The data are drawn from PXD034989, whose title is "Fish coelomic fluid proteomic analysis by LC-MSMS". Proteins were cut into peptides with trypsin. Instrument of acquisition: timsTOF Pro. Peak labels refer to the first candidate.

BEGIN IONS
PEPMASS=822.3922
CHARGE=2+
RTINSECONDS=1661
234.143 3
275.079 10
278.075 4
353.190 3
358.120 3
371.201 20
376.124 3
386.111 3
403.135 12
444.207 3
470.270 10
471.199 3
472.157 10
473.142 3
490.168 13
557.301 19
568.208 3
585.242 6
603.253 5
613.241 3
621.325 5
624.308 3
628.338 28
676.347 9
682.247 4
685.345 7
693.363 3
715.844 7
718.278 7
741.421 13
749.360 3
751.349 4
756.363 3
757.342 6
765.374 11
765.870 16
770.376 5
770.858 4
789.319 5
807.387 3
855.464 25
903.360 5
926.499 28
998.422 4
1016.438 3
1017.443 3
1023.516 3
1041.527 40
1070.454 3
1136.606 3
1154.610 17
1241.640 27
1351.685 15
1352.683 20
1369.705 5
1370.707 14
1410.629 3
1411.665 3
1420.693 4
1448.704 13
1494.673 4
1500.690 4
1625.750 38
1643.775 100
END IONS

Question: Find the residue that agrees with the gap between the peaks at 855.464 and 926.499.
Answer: Gap: 71.035 | Match: alanine (A) | Residue mass: 71.037

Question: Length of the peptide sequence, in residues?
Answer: The peptide is 15 residues long.

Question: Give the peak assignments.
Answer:
y2 +SK	234.143
y3 +H	371.201
y4 +V	470.270
y5 +S	557.301
y6 +A	628.338
y7 +L	741.421
y8 +N	855.464
y9 +A	926.499
y10 +D	1041.527
y11 +L	1154.610
y12 +S	1241.640
y12++	621.325
y13 +Q	1369.705
y14++ +C[Carbamidomethyl]	765.374
b2 +NC[Carbamidomethyl]	275.079
b3 +Q	403.135
b4 +S	490.168
b5 +L	603.253
b6 +D	718.278
b7 +A	789.319
b8 +N	903.360
b9 +L	1016.438
b13	1410.629
y3-H2O	353.190
y10-H2O	1023.516
y11-H2O	1136.606
y13-H2O	1351.685
y13-NH3	1352.683
y13-H2O++	676.347
y14-H2O++	756.363
b3-NH3	386.111
b4-H2O	472.157
b4-NH3	473.142
b5-H2O	585.242
b9-H2O	998.422
b10-NH3	1070.454
prec	1643.775
int. C[Carbamidomethyl]QS	376.124
int. QSLD	444.207
y14++ 13C	765.870
b9 13C	1017.443

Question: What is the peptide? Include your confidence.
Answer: NC[Carbamidomethyl]QSLDANLASVHSK
ID confidence: firm, 99%

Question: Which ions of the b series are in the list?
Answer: b2, b3, b4, b5, b6, b7, b8, b9 and b13.

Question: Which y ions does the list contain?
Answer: y2, y3, y4, y5, y6, y7, y8, y9, y10, y11, y12, y13 and y14.

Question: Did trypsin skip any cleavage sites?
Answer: No missed cleavages.